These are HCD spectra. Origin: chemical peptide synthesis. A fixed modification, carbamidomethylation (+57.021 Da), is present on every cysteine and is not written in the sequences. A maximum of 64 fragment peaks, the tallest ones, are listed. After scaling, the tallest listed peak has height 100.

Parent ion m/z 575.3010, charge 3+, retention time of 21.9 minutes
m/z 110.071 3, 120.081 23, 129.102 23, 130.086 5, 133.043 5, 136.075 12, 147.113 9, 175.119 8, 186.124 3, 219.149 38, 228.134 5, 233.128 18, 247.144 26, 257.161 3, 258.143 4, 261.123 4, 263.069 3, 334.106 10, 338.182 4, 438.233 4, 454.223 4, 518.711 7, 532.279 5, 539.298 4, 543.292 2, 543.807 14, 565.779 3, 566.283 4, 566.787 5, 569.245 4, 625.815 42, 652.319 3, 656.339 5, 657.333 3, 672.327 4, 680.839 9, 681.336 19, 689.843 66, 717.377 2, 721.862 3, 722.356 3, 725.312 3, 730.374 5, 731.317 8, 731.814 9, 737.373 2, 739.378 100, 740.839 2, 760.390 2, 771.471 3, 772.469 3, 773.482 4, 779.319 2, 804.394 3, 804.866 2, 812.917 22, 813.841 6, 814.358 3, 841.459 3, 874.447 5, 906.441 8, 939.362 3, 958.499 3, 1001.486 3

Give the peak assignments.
{"175.119": "y1", "338.182": "y2", "681.336": "y5", "906.441": "y7", "625.815": "y10^2", "689.843": "y11^2", "739.378": "y12^2", "812.917": "y13^2", "247.144": "b2", "566.283": "y9-H2O^2", "680.839": "y11-H2O^2", "730.374": "y12-H2O^2", "804.394": "y13-NH3^2", "219.149": "a2", "228.134": "int. VQ", "120.081": "immonium F", "136.075": "immonium Y", "566.787": "y9-H2O^2 iso1"}

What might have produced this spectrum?
#1 VFVQTSRPQNTQYR - 99%
Apparently also in the isolation window: PYGCNECGKAFYQK (3+, m/z 574.58): y1 147.113, b2 261.123, y3 438.233, y5 656.339, y7 841.459, y8 1001.486